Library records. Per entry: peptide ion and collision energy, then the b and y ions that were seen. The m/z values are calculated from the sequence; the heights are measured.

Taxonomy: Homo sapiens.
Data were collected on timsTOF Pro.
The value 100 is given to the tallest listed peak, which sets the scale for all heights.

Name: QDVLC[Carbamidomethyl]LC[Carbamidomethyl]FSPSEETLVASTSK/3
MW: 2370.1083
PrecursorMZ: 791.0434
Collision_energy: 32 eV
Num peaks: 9
244.093 65 b2
403.735 100 y8 2+
532.777 73 y10 2+
576.293 35 y11 2+
592.330 97 y6
705.414 90 y7
806.462 81 y8
935.504 79 y9
1123.491 28 b9

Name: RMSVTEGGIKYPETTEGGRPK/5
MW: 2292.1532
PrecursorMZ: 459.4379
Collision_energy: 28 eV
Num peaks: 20
244.166 87 y2
288.149 49 b2
322.180 99 y6 2+
375.181 92 b3
400.267 78 y3
457.288 77 y4
474.249 95 b4
514.310 68 y5
530.284 30 b10 2+
536.275 100 y10 2+
575.297 53 b5
643.352 48 y6
704.340 68 b6
744.400 52 y7
795.418 91 y15 2+
818.383 75 b8
845.448 37 y8
974.490 60 y9
1071.543 80 y10
1234.606 35 y11

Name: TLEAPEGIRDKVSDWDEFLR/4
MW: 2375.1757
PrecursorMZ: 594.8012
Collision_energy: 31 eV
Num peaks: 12
435.271 48 y3
564.314 86 y4
679.341 70 y5
756.389 10 b14 2+
783.389 90 y12 2+
865.420 54 y6
868.442 100 y14 2+
932.963 89 y15 2+
980.447 26 y7
981.489 75 y16 2+
1017.008 61 y17 2+
1067.479 90 y8

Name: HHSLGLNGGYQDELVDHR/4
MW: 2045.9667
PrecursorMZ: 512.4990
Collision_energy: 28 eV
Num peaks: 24
238.124 54 b4 2+
275.125 29 b2
312.178 72 y2
323.177 55 b6 2+
362.157 45 b3
380.198 73 b7 2+
427.205 49 y3
437.220 100 b9 2+
442.217 41 y7 2+
475.241 14 b4
506.246 40 y8 2+
526.273 28 y4
532.263 57 b5
587.778 31 y9 2+
616.289 12 y10 2+
639.357 62 y5
645.347 60 b6
701.821 27 y12 2+
758.363 5 y13 2+
768.400 47 y6
816.411 33 b8
873.433 10 b9
883.427 24 y7
1011.485 17 y8

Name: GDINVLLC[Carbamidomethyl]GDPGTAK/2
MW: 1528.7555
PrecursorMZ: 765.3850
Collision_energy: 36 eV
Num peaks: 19
286.140 24 b3
319.198 22 y3
376.219 21 y4
400.183 43 b4
473.272 100 y5
499.251 88 b5
588.299 14 y6
612.335 33 b6
645.320 28 y7
725.419 21 b7
805.351 40 y8
885.450 19 b8
918.435 36 y9
942.471 18 b9
1031.519 50 y10
1057.498 18 b10
1130.587 12 y11
1211.573 12 b12
1244.630 20 y12

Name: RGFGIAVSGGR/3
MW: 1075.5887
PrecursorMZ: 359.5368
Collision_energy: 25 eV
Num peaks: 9
232.140 11 y2
361.198 56 b3
376.194 52 y4
418.220 100 b4
475.262 74 y5
531.304 56 b5
546.299 58 y6
602.341 64 b6
701.409 32 b7

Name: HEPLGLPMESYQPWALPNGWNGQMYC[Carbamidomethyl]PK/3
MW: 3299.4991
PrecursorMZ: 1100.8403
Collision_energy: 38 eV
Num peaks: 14
284.133 36 y4 2+
404.196 38 y3
477.246 54 b4
546.263 100 b10 2+
647.351 47 b6
726.313 52 y12 2+
782.855 53 y13 2+
833.390 32 b14 2+
868.909 86 b15 2+
925.451 71 b16 2+
1023.969 43 y17 2+
1059.509 65 b19 2+
1382.641 34 b12
1564.703 62 y13

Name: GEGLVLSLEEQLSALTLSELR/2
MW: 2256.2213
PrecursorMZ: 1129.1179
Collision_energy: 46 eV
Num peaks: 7
357.177 100 b4
504.278 100 y4
569.329 55 b6
656.361 75 b7
989.563 95 y9
1230.705 86 y11
1359.748 63 y12

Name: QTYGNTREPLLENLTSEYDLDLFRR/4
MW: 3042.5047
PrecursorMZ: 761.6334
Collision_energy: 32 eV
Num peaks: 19
410.245 52 y6 2+
524.246 41 b9 2+
549.291 34 y8 2+
591.373 28 y4
613.812 40 y9 2+
657.328 40 y10 2+
707.852 70 y11 2+
764.394 75 y12 2+
819.484 49 y6
821.415 100 y13 2+
865.939 82 b15 2+
885.936 52 y14 2+
934.510 17 y7
942.479 39 y15 2+
950.433 5 b8
999.021 54 y16 2+
1047.547 11 y17 2+
1097.574 12 y8
1160.569 13 b10